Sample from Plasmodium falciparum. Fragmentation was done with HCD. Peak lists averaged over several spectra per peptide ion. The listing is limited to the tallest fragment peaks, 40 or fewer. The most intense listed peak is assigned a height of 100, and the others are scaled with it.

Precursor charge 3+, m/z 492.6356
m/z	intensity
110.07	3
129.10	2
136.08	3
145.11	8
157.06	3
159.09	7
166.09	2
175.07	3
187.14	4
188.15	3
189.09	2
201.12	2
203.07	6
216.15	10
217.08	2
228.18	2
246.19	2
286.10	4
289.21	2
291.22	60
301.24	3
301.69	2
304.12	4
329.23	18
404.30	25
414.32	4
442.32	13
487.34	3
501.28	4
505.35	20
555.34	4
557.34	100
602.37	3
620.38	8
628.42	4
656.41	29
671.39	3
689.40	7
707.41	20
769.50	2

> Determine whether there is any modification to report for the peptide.
Yes, the peptide carries an iTRAQ 4-plex tag on the N-terminus and an iTRAQ 4-plex tag on K11.

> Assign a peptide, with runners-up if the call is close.
[iTRAQ4plex]-ALIDVISDTLK[iTRAQ4plex]
How sure: very strong

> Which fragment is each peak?
cleaved tag (145.11) | SD-CO internal (175.07) | a1 (188.15) | DT-CO internal (189.09) | IS internal (201.12) | SD internal (203.07) | b1 (216.15) | DT internal (217.08) | SDT-H2O internal (286.10) | y1 (291.22) | a2 (301.24) | y4-H2O++ (301.69) | SDT internal (304.12) | b2 (329.23) | y2 (404.30) | a3 (414.32) | b3 (442.32) | y3-H2O (487.34) | y3 (505.35) | b4 (557.34) | y4-H2O (602.37) | y4 (620.38) | a5 (628.42) | b5 (656.41) | y5-H2O (689.40) | y5 (707.41) | b6 (769.50)

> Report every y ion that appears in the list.
y1, y2, y3, y4 and y5.